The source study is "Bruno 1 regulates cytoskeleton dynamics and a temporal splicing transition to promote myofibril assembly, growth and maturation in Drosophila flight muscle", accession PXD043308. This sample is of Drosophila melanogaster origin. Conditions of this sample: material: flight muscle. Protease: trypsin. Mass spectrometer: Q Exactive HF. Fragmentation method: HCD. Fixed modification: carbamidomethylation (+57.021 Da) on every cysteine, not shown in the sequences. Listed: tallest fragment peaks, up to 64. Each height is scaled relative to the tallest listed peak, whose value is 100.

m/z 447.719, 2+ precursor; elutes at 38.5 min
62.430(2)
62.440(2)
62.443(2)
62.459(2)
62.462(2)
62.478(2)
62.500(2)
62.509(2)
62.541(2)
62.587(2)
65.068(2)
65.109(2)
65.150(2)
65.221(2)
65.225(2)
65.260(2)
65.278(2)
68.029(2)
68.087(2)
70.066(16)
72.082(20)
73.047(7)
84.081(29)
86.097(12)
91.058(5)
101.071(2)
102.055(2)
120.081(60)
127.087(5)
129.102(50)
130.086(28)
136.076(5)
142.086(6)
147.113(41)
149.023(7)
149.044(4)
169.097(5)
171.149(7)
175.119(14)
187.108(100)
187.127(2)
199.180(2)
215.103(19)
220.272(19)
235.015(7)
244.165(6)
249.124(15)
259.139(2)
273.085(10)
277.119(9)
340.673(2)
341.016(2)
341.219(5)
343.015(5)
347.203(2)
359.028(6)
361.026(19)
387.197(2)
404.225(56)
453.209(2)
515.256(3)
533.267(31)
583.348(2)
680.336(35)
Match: DVFEGATR
P(correct): 0.99
Other contenders: -
Monoisotopic mass: 893.4243 Da | Explained intensity: 52% | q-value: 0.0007 | Source protein: Electron transfer flavoprotein-ubiquinone oxidoreductase (Etf-QO, Q7JWF1) | Residues the ladder does not order: D1-V2, A6-T7
Marked peaks:
175.119: y1+
347.203: y3+
404.225: y4+
533.267: y5+
680.336: y6+
340.673: y6++
215.103: b2+
259.139: y2-NH3+
387.197: y4-NH3+
515.256: y5-H2O+
187.108: a2+
249.124: int(FE-CO)
277.119: int(FE)
72.082: imm(V)
102.055: imm(E)
120.081: imm(F)